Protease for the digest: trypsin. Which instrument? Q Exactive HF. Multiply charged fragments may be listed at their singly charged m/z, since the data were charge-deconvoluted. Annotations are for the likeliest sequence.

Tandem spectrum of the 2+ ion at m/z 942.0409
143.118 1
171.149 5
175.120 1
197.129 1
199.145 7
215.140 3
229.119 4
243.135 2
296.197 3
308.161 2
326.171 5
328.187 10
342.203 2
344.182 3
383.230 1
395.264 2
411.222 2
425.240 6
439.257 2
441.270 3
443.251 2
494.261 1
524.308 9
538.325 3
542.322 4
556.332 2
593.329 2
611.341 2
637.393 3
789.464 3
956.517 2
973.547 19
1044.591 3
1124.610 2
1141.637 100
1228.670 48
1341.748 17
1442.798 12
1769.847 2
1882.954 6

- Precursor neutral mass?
  1882.067 Da, the result of (m/z minus 1.00728) times 2.

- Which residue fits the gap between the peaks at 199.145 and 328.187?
  The two peaks differ by 129.042; this matches glutamate (E), residue mass 129.043.

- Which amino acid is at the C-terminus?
  Arginine (R)

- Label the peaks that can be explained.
  175.120 -> y(1); 789.464 -> y(7); 973.547 -> y(9); 1044.591 -> y(10); 1141.637 -> y(11); 1228.670 -> y(12); 1341.748 -> y(13); 1442.798 -> y(14); 199.145 -> b(2); 328.187 -> b(3); 441.270 -> b(4); 542.322 -> b(5); 956.517 -> y(9)-NH3; 1124.610 -> y(11)-NH3; 524.308 -> b(5)-H2O; 637.393 -> b(6)-H2O; 171.149 -> a(2); 197.129 -> LT-H2O internal; 215.140 -> LT internal; 229.119 -> VE internal; 243.135 -> EL internal; 326.171 -> ELT-H2O internal; 342.203 -> VEL internal; 344.182 -> ELT internal; 443.251 -> VELT internal

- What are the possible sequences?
  VVELTLSPAPSPSFLGLR
Assignment confidence: fairly confident

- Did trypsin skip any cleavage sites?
  Count: 0.

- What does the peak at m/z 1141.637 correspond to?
  What appears at m/z 1141.637 is y(11), namely the last 11 residues (PAPSPSFLGLR), charge 1+.

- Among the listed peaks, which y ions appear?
  y1, y7, y9, y10, y11, y12, y13 and y14.

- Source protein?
  phosphoserine phosphatase (VDGE_05002, A0A444RT62), residues 298 to 315; number of other genes with the same peptide: 1.